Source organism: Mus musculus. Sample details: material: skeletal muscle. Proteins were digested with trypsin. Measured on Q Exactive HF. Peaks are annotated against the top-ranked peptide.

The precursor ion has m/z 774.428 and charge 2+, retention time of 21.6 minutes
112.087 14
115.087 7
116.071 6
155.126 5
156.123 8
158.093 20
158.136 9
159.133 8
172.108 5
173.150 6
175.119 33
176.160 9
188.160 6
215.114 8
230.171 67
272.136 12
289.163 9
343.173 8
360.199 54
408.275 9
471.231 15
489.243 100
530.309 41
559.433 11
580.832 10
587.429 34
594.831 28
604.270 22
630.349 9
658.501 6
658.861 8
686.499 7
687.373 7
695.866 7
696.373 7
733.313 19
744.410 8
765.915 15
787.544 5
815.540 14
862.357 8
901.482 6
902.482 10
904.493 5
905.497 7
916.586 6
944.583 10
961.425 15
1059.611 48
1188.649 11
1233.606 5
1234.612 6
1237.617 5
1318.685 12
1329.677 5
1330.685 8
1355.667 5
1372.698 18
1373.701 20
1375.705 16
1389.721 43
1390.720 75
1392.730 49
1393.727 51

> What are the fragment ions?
{"immonium R-NH3": 112.087, "y1-NH3": 158.093, "y1": 175.119, "y2-NH3": 215.114, "intact tag": 230.171, "y3-NH3": 272.136, "y3": 289.163, "y4-NH3": 343.173, "y4": 360.199, "y5-H2O": 471.231, "y5": 489.243, "b5++": 530.309, "a1": 559.433, "b1": 587.429, "b6++": 594.831, "y6": 604.270, "b7++": 630.349, "a2": 658.501, "b8++": 658.861, "b2": 686.499, "b9++": 687.373, "y7": 733.313, "precursor-NH3++": 765.915, "a3": 787.544, "b3": 815.540, "y8": 862.357, "a4": 916.586, "b4": 944.583, "y9": 961.425, "b5": 1059.611, "b6": 1188.649}

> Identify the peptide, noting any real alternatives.
(+229.16)-K(+229.16)VEEDEAGGR (secure)

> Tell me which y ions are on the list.
y1, y3, y4, y5, y6, y7, y8 and y9.

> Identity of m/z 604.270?
Assignment for m/z 604.270: y6, i.e. the last 6 residues (DEAGGR), charge 1+.

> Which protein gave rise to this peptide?
Ubiquitin recognition factor in ER-associated degradation protein 1 (Ufd1, P70362), residues 280 to 289.